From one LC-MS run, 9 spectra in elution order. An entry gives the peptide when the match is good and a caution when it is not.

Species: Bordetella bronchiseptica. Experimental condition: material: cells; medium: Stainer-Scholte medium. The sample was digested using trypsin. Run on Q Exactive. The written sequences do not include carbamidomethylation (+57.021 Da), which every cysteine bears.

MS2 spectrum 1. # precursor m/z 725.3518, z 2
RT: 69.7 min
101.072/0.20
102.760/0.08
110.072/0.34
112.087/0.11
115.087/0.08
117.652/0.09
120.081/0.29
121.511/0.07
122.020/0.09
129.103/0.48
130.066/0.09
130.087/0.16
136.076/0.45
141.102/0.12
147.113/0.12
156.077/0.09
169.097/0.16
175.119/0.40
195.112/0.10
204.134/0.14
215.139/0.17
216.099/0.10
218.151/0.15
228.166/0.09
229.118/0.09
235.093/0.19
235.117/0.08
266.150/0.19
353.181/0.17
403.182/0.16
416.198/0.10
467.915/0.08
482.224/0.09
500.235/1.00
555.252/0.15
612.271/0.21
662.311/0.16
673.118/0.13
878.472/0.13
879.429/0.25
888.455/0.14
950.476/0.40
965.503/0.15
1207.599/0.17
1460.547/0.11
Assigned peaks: y2 +SE 235.09 | y4 +PA 403.18 | y5 +P 500.24 | b6 555.25 | b7 +G 612.27 | b10 +PAV 879.43 | b11 +A 950.48 | y5-H2O 482.22 | internal GAS 216.10 | internal APP 266.15 | internal PPAS 353.18 | imm H 110.07
First choice: TGASHTGPAVAPPASE
Probability: 0.90
Chemical formula: C61H96N18O23; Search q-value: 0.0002; Organism: Bordetella bronchiseptica; Precursor neutral mass: 1448.689 Da; Order not shown by the fragments: T1-T6, P8-V10, P13-A14, S15-E16

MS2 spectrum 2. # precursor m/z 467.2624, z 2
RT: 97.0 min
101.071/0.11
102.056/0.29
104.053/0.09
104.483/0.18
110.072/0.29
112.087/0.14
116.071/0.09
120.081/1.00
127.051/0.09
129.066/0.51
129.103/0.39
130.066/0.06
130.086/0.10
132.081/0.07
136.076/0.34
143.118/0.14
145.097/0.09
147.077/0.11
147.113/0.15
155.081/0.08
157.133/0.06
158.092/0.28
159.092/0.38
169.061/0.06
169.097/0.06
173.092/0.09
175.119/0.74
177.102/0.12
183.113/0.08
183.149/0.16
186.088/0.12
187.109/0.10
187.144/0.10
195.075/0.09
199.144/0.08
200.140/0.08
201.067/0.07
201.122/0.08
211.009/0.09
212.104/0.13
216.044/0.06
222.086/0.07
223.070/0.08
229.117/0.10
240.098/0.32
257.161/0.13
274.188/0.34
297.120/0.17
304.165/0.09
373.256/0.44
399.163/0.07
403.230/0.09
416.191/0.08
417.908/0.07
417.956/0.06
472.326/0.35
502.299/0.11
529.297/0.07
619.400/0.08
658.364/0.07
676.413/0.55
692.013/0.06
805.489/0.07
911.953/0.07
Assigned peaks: y1 +R 175.12 | y2 +V 274.19 | y3 +V 373.26 | y4 +V 472.33 | y5 +F 619.40 | y6 +G 676.41 | y1-NH3 158.09 | y2-NH3 257.16 | b2-H2O 240.10 | b3-H2O 297.12 | a1 102.06 | internal QG 186.09 | internal VV 199.14 | internal GFV 304.17 | imm Q 101.07 | imm R-NH3 112.09 | imm F 120.08
First choice: EQGFVVVR
Probability: 0.99
Chemical formula: C42H68N12O12; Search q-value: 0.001; Organism: Bordetella bronchiseptica; Precursor neutral mass: 932.510 Da; Order not shown by the fragments: E1-Q2

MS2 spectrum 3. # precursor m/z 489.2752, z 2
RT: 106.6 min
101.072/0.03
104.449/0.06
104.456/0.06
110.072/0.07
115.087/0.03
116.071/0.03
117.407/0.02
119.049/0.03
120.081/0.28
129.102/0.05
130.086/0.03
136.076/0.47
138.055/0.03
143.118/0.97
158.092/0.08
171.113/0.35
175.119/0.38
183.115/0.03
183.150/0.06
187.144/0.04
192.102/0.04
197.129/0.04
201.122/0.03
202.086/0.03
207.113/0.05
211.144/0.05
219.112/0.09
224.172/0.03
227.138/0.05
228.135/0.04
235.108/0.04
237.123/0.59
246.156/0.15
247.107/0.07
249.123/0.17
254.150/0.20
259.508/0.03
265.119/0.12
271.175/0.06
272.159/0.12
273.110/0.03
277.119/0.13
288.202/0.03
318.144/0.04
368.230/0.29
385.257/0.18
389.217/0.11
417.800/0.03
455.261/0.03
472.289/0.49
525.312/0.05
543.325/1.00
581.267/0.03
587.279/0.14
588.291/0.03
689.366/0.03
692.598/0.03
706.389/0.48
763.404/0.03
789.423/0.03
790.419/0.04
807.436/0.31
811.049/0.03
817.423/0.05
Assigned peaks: y1 +R 175.12 | y2 +L 288.20 | y3 +P 385.26 | y4 +S 472.29 | y5 +A 543.33 | y6 +Y 706.39 | y7 +T 807.44 | b2 +GL 171.11 | b3 +T 272.16 | y1-NH3 158.09 | y2-NH3 271.18 | y3-NH3 368.23 | y4-NH3 455.26 | y4-NH3++ 228.14 | y5-H2O 525.31 | y6-NH3 689.37 | y7-H2O 789.42 | b3-H2O 254.15 | a2 143.12 | internal PL-CO 183.15 | internal YA-CO 207.11 | internal PL 211.14 | internal YA 235.11 | internal TY-CO 237.12 | internal TY-H2O 247.11 | internal TY 265.12 | imm Y 136.08
First choice: GLTYASPLR
Probability: 0.99
Chemical formula: C44H72N12O13; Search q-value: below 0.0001; Organism: Bordetella bronchiseptica; Precursor neutral mass: 976.536 Da; Order not shown by the fragments: G1-L2

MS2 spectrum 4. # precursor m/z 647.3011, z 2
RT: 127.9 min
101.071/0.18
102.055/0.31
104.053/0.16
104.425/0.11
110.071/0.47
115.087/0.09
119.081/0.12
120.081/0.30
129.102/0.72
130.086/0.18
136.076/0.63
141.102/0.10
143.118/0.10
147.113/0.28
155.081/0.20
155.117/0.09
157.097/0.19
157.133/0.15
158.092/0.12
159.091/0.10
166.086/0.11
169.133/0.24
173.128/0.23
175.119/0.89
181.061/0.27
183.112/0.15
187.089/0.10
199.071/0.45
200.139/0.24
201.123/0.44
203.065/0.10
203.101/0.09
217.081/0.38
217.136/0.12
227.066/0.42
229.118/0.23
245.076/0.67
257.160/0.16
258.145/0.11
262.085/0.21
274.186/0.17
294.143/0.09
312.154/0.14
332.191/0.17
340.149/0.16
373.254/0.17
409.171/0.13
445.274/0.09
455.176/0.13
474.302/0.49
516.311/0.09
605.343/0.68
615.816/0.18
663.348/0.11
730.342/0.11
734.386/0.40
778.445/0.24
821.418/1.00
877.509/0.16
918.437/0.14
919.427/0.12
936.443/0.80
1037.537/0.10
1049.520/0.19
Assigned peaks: y1 +R 175.12 | y2 +V 274.19 | y3 +V 373.25 | y4 +T 474.30 | y5 +M 605.34 | y6 +E 734.39 | y7 +S 821.42 | y8 +D 936.44 | y9 +L 1049.52 | b2 +ED 245.08 | y1-NH3 158.09 | y2-NH3 257.16 | y8-H2O 918.44 | b2-H2O 227.07 | b3-H2O 340.15 | b4-H2O 455.18 | a1 102.06 | a2 217.08 | internal TV-CO 173.13 | internal TV-H2O 183.11 | internal TV 201.12 | internal DS 203.07 | internal DL 229.12 | imm M 104.05
First choice: EDLDSEMTVVR
Probability: 0.99
Chemical formula: C52H88N14O22S; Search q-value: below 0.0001; Organism: Bordetella bronchiseptica; Precursor neutral mass: 1292.588 Da; Order not shown by the fragments: E1-D2
Probable co-eluting peptide: GVTCVYVAIGQK/2 at m/z 647.84, with y1 147.11 | b2 157.10 | b3 258.15 | y3 332.19 | y4 445.27 | y5 516.31 | y7 778.45 | y8 877.51 | y9 1037.54

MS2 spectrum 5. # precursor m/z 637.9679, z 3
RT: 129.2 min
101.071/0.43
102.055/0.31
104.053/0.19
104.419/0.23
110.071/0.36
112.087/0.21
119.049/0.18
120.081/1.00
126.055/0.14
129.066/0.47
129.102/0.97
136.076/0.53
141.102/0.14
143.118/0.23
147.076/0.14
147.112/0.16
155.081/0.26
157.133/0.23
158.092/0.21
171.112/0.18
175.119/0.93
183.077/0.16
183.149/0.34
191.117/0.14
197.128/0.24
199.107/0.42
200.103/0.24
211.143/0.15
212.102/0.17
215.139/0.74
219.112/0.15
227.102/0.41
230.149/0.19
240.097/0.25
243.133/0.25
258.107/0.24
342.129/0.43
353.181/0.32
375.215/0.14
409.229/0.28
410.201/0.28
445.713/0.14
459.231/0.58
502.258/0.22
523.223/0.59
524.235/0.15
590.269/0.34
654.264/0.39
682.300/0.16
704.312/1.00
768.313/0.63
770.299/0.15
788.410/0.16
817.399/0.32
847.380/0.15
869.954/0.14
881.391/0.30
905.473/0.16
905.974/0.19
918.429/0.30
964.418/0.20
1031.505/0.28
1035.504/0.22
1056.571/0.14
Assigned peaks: y1 +R 175.12 | y4 +SNM(+15.99) 523.22 | y5 +M 654.26 | y6 +N 768.31 | y7 +I 881.39 | b2 +IP 211.14 | b9 1031.51 | y1-NH3 158.09 | y4-CH4SO 459.23 | y5-CH4SO 590.27 | y6-CH4SO 704.31 | y7-CH4SO 817.40 | y9-CH4SO 1035.50 | a2 183.15 | internal PED 342.13 | imm E 102.06 | imm M 104.05 | imm R-NH3 112.09 | imm F 120.08
First choice: IPEDTKEFAINMSNM(+15.99)R
Probability: 0.85
Chemical formula: C80H130N22O28S2; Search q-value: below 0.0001; Organism: Bordetella bronchiseptica; Precursor neutral mass: 1910.882 Da; Order not shown by the fragments: I1-P2, E3-A9, S13-M15

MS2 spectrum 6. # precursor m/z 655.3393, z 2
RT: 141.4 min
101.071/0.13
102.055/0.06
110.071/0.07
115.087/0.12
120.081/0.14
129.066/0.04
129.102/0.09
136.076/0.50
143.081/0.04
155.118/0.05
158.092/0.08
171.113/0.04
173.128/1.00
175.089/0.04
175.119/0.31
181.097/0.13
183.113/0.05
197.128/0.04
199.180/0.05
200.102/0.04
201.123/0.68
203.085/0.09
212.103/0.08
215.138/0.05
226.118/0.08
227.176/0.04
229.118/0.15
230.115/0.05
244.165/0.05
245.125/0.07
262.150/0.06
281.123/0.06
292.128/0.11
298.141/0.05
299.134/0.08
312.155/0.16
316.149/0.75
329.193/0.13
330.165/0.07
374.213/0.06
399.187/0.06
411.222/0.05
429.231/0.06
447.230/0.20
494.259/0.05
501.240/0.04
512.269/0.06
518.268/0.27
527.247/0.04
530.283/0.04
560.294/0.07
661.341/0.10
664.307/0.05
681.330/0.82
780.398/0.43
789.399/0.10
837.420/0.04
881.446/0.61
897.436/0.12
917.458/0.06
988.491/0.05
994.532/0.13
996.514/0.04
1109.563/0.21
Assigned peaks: y1 +R 175.12 | y2 +S 262.15 | y4 +GQ 447.23 | y5 +A 518.27 | y6 +Y 681.33 | y7 +V 780.40 | y8 +T 881.45 | y9 +L 994.53 | y10 +D 1109.56 | b2 +SL 201.12 | b3 +D 316.15 | b4 +L 429.23 | b5 +T 530.28 | y1-NH3 158.09 | y2-NH3 245.13 | y5-NH3 501.24 | y6-NH3 664.31 | b2-H2O 183.11 | b3-H2O 298.14 | b4-H2O 411.22 | b5-H2O 512.27 | a2 173.13 | internal AG 129.07 | internal LT-H2O 197.13 | internal LT 215.14 | internal LD 229.12 | internal YAG 292.13 | internal DLT-H2O 312.16 | internal DLT 330.17 | imm Q 101.07 | imm Y 136.08
First choice: SLDLTVYAGQSR
Probability: 0.99
Chemical formula: C56H92N16O20; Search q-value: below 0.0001; Organism: Bordetella bronchiseptica; Precursor neutral mass: 1308.664 Da; Order not shown by the fragments: S1-L2, G9-Q10

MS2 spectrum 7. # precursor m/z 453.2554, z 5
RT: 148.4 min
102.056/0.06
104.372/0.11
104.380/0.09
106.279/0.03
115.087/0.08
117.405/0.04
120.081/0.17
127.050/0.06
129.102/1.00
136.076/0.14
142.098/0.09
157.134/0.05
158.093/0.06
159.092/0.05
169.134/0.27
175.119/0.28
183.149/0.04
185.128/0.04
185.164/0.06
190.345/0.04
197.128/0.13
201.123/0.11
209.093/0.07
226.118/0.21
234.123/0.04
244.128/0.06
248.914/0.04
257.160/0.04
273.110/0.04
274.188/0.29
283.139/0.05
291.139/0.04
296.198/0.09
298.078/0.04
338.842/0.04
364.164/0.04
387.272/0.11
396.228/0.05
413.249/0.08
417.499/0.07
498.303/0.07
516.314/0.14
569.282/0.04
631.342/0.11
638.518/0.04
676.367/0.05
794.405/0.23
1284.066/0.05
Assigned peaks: y1 +R 175.12 | y2 +V 274.19 | y3 +I 387.27 | y4 +E 516.31 | y5 +D 631.34 | y6 +Y 794.41 | b4 413.25 | y1-NH3 158.09 | y2-NH3 257.16 | y4-H2O 498.30 | b3-NH3 283.14 | b4-NH3 396.23 | internal PVV 296.20 | imm E 102.06 | imm F 120.08 | imm Y 136.08
First choice: GNKIEFKPVVIDKYDEIVR
Probability: 0.90
Chemical formula: C104H168N26O30; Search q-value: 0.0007; Organism: Bordetella bronchiseptica; Precursor neutral mass: 2261.241 Da; Order not shown by the fragments: G1-I4, E5-K13

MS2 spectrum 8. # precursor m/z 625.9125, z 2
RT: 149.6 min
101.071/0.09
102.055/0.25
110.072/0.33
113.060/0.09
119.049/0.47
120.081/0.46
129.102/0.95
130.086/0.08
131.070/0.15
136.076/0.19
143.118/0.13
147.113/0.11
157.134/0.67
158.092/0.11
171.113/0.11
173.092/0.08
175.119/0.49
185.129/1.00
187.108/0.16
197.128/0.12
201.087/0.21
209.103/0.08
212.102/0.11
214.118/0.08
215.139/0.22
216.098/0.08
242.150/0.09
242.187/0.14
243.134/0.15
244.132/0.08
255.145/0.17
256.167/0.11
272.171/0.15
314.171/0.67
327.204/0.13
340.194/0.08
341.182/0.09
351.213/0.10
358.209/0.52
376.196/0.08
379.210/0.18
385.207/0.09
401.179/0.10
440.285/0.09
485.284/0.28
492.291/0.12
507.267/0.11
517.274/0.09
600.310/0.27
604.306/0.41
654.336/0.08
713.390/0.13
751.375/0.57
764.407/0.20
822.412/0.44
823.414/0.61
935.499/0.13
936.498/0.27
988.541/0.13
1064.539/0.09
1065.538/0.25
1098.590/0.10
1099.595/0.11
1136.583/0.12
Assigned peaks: y1 +K 147.11 | y3 +PN 358.21 | b2 +LK 242.19 | y1-H2O 129.10 | y1-NH3 130.09 | y2-NH3 244.13 | y3-NH3 341.18
First choice: LKVNLVLIPNK
Probability: 0.90
Chemical formula: C59H107N15O14; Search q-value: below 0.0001; Organism: Bordetella bronchiseptica; Precursor neutral mass: 1249.810 Da; Order not shown by the fragments: L1-K2, V3-I8, P9-N10
Probable co-eluting peptide: LAELAFSVNER/2 at m/z 624.83, with y1 175.12 | b2 185.13 | b3 314.17 | y4 517.27 | y5 604.31 | y6 751.38 | y7 822.41 | y8 935.50 | y9 1064.54

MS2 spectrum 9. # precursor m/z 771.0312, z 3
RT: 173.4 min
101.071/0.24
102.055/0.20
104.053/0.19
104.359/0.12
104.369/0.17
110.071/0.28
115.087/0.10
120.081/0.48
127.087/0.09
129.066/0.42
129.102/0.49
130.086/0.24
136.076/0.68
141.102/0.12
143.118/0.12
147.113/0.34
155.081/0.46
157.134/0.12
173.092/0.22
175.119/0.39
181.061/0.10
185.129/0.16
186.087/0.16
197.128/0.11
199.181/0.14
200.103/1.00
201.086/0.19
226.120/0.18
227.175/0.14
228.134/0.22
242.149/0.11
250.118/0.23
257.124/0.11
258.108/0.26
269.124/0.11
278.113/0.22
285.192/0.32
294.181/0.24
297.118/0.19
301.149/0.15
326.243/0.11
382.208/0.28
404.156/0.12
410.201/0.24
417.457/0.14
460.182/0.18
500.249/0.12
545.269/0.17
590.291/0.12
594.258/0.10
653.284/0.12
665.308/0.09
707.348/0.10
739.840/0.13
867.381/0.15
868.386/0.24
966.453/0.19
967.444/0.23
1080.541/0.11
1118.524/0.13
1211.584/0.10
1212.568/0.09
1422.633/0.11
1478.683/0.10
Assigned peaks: y1 +K 147.11 | y2 +F 294.18 | y14 1478.68 | y14++ 739.84 | b2 +AG 129.07 | b3 +A 200.10 | b6 +LNY 590.29 | y1-H2O 129.10 | y1-NH3 130.09 | y4-NH3++ 269.12 | y7-NH3 868.39 | b5-NH3 410.20 | a2 101.07 | internal GAL 242.15 | internal GSVG 301.15 | imm E 102.06 | imm M 104.05 | imm H 110.07 | imm F 120.08 | imm Y 136.08
First choice: AGALNYGSVGPGSSAHLAM(+15.99)EMFK
Probability: 0.80
Next best: AGALNYGSVGPGSSAHLAMEM(+15.99)FK, 0.10
Organism: Bordetella bronchiseptica; Precursor neutral mass: 2310.072 Da
Probable co-eluting peptide: AEGAMLVVDESFDR/2 at m/z 769.86, with y1 175.12 | b2 201.09 | b3 258.11 | b5 460.18 | y5 653.28 | y7 867.38 | y8 966.45